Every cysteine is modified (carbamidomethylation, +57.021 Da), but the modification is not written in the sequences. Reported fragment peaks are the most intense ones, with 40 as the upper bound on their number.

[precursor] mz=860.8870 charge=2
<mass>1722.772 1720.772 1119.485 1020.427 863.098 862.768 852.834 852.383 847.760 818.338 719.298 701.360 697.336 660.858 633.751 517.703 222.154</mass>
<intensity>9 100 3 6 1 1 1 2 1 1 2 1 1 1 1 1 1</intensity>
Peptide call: RMNAMDVSDVYYEK [weak]
Observed mass: 1719.759 Da
Interpreted peaks: y5 at 701.360 | b6 at 719.298 | b9 at 1020.427 | b10 at 1119.485 | precursor-NH3++ at 852.383 | precursor at 1720.772

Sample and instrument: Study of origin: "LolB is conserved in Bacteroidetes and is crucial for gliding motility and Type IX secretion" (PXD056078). Sample from Flavobacterium johnsoniae. Enzymatic digestion was performed using trypsin. What were the spectra measured on? timsTOF Pro.